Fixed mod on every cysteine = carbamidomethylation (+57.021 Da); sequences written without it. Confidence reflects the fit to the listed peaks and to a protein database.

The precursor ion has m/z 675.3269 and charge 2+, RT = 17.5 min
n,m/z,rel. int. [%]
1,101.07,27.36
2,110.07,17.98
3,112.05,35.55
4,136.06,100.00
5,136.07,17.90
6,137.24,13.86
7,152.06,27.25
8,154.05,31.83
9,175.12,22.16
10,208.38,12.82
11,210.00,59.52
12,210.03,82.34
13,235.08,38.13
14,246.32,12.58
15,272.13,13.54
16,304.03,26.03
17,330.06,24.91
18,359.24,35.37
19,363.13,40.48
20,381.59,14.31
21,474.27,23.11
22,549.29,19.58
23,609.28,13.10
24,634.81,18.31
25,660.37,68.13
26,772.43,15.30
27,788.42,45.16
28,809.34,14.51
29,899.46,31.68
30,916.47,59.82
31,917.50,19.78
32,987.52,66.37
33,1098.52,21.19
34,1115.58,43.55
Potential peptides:
  SM[Oxidation]QAQQSVDLAR, almost certain
Modified residues: oxidation on M2; Elemental formula: C53H92N18O21S; Calculated mass: 1348.6405 Da; Cleavages seen: 7 of 11; Source protein: Uncharacterized protein (TGME49_213050, A0A125YHQ8); Position in protein: 106-117; Organism: Toxoplasma gondii; Observed mass: 1348.639 Da; Residues whose order the peaks leave open: S1-M2, A4-Q5, S7-V8, L10-A11
Peak annotations: 175.12: y(1); 359.24: y(3); 474.27: y(4); 660.37: y(6); 788.42: y(7); 987.52: y(9); 1115.58: y(10); 235.08: b(2); 363.13: b(3); 899.46: y(8)-NH3; 549.29: y(10)-H2O 2+; 101.07: imm(Q)

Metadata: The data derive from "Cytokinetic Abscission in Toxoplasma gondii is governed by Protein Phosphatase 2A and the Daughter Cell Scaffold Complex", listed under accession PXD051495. Material from Toxoplasma gondii was analysed. Peptides were generated by digestion with trypsin. Spectra from Q Exactive HF.